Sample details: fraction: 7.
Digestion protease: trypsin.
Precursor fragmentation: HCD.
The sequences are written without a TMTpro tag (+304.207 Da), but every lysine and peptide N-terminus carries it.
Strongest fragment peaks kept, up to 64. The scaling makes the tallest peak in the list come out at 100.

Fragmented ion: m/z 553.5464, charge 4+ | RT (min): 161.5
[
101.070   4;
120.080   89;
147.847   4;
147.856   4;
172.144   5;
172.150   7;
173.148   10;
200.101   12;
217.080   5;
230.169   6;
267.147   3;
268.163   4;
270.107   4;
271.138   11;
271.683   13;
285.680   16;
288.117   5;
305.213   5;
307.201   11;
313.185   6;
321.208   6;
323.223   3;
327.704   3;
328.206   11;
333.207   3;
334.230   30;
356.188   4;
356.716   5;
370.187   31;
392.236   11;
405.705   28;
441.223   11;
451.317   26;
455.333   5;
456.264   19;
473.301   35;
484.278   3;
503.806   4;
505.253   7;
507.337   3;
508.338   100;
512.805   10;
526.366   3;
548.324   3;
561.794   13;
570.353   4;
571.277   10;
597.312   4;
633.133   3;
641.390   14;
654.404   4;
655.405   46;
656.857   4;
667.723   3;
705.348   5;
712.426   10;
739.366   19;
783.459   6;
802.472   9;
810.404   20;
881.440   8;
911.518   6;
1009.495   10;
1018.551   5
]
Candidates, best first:
- VS(+79.97)PAAAQLADTFFGK, 95%
Modifications: phosphorylation on S2 | Formula: C86[13C]14H158N19[15N]4O30P | Theoretical neutral mass: 2210.1634 Da | Intensity explained: 61% | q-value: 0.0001
Interpreted peaks: 101.070 -> Q immonium, 120.080 -> F immonium, 200.101 -> internal AQ, 217.080 -> internal DT, 270.107 -> internal ADT-H2O, 271.138 -> internal AAQ, 288.117 -> internal ADT, 305.213 -> intact tag, 313.185 -> internal AQL, 328.206 -> y3^2, 451.317 -> y1, 473.301 -> b2-H3PO4, 508.338 -> y2, 570.353 -> b3-H3PO4, 571.277 -> b2, 641.390 -> b4-H3PO4, 655.405 -> y3, 656.857 -> y9-H2O^2, 712.426 -> b5-H3PO4, 739.366 -> b4, 783.459 -> b6-H3PO4, 802.472 -> y4, 810.404 -> b5, 881.440 -> b6, 911.518 -> b7-H3PO4, 1009.495 -> b7, 1018.551 -> y6